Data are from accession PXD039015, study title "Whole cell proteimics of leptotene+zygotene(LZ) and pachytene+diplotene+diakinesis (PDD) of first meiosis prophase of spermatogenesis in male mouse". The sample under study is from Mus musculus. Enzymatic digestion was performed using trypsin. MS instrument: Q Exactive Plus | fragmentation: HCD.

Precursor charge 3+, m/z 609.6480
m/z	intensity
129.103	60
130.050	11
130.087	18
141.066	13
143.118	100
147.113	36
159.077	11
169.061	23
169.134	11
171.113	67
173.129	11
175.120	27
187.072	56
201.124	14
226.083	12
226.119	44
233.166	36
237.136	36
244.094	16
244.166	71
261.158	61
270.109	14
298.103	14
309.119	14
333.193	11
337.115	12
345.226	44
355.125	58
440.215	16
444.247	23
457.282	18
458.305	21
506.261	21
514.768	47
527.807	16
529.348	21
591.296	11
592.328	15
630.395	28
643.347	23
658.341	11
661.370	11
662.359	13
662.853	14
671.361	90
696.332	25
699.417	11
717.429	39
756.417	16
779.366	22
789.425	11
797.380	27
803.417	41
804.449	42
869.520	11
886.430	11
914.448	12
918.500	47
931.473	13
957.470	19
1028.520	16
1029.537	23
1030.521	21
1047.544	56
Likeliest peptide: EGEGLGTEGQGIKNPVNK
Confidence: secure
Molecular formula: C76H127N23O29; Monoisotopic mass: 1825.9170 Da; Precursor mass error: +2.8 ppm; Explained intensity: 32%; Backbone bonds with an ion: 10 of 17; Taxon: Mus musculus; Neutral mass: 1825.922 Da; Residues the ladder does not order: E1-G2, G4-L5, G6-T7, G9-Q10, G11-I12, K13-N14, P15-V16
Peak labels: 671.361 y13^2; 261.158 y2; 129.103 y1-H2O; 355.125 b4-H2O; 187.072 b2; 147.113 y1; 169.061 b2-H2O; 457.282 y4; 130.087 y1-NH3; 756.417 y15^2; 244.094 internal GEG; 527.807 y10^2; 592.328 y11^2; 298.103 b3-H2O; 662.853 y13-NH3^2; 662.359 y13-H2O^2; 226.083 internal GEG-H2O; 699.417 y6; 159.077 a2; 869.520 y8